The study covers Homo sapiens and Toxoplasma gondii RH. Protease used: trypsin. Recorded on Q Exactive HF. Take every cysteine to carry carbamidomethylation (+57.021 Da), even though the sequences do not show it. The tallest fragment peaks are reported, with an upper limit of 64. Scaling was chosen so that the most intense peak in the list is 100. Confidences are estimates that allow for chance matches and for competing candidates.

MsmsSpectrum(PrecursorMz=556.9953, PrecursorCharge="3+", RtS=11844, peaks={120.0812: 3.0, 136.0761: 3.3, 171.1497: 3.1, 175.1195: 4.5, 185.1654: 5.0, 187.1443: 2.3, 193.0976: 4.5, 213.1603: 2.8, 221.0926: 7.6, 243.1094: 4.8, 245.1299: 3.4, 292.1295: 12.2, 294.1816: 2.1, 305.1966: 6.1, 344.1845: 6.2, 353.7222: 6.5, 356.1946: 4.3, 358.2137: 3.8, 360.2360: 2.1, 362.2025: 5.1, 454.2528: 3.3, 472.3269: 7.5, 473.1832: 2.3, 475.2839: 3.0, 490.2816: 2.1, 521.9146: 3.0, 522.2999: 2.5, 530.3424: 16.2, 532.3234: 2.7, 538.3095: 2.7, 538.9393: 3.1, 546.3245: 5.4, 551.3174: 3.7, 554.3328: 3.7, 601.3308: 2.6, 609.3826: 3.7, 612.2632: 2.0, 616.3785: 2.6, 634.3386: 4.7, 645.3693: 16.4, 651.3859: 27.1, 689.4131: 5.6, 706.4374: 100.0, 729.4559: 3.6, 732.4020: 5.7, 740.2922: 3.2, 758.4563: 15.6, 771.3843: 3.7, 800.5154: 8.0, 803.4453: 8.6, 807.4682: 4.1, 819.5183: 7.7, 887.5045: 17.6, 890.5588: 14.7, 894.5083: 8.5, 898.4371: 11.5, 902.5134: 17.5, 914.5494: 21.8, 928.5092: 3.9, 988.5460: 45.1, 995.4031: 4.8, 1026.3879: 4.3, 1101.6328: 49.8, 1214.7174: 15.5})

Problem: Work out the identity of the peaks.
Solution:
ion	m/z
y1	175.1195
y3	360.2360
y5	530.3424
y6	645.3693
y7	758.4563
y8	887.5045
y9	988.5460
y10	1101.6328
y10²⁺	551.3174
y11	1214.7174
b2	213.1603
a2	185.1654
LTE internal	344.1845
INQ internal	356.1946

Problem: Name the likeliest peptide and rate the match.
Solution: VINQILTEIDGIGKR
Est. probability: 99%
Not ruled out: none

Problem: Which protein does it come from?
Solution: Cell division protein 48, putative (BN1205_058910, V5B144, Toxoplasma gondii), residues 851 to 865.

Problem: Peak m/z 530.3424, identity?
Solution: For m/z 530.3424, the assignment is y5: the last 5 residues (GIGKR), charge 1+.

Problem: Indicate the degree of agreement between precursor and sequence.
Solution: The error is +4.2 ppm relative to the theoretical m/z of 556.9929.